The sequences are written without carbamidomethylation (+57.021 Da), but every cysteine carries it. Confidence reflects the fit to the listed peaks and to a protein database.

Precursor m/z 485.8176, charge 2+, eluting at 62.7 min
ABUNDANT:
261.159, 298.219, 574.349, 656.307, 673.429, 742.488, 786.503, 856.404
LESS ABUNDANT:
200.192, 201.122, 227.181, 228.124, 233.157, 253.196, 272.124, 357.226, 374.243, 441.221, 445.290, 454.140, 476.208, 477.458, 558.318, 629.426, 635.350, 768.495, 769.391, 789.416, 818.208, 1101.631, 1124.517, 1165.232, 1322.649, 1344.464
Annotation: 673.429 [y6]; 786.503 [y7]; 574.349 [y5]; 261.159 [y2]; 298.219 [b3]; 374.243 [y3]; 768.495 [y7-H2O]
Assignment: ALLVSILNK - secure
PTMs: none
Chemical formula: C45H83N11O12
Share of listed intensity explained: 43%
Cleavages seen: 5 of 8
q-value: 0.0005
Source protein: C-type lectin domain-containing protein (GSONMT00026718001, A0A060YM22)
Residues: 320-328
Organism: Oncorhynchus mykiss

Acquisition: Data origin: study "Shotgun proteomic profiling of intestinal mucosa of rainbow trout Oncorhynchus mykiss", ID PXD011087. organism=Oncorhynchus mykiss. Sample details: material: posterior intestinal mucosa; treatment: mock exposure (sterile tryptic soya broth); time: 3 days post exposure; extract: FASP tryptic digest. Digestion was done with trypsin. For these measurements the instrument was TripleTOF 5600.